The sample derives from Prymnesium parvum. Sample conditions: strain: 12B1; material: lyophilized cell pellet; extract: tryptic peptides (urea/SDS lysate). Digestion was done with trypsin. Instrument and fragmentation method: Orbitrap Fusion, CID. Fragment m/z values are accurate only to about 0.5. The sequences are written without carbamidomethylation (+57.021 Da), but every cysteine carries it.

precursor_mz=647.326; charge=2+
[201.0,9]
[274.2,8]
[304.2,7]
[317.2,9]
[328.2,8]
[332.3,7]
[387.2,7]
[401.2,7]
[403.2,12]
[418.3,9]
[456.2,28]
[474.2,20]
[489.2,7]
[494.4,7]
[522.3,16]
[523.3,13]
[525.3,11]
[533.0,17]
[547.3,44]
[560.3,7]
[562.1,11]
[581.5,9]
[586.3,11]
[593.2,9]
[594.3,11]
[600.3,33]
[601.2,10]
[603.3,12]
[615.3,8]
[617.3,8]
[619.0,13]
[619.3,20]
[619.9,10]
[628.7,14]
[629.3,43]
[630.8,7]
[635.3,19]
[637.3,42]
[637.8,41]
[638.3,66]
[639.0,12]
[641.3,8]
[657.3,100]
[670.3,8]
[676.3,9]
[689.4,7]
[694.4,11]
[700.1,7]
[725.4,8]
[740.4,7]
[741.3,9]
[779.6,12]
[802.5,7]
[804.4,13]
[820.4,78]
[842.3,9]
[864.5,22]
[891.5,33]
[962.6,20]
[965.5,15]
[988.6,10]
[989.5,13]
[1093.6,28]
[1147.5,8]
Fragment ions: [(201.0, "b2"), (304.2, "a3"), (332.3, "b3"), (403.2, "b4"), (456.2, "b5-H2O"), (474.2, "b5"), (547.3, "y10 2+"), (600.3, "y5"), (601.2, "y5 M+1"), (619.3, "b6-H2O"), (637.3, "b6"), (638.3, "p-H2O 2+"), (657.3, "y6"), (676.3, "b7-H2O"), (694.4, "b7"), (802.5, "y7-H2O"), (820.4, "y7"), (891.5, "y8"), (962.6, "y9"), (1093.6, "y10"), (1147.5, "b11")]
Candidates, best first:
- TVMAAYGPENLK [0.99]
Modifications: none
Monoisotopic mass: 1292.6435 Da
Share of listed intensity explained: 54%
Bonds covered: 7 of 11
From protein: 4-hydroxy-3-methylbut-2-enyl diphosphate reductase (AB1Y20_023060, A0AB34JCY7)
Species: Prymnesium parvum
Measured neutral mass: 1292.637 Da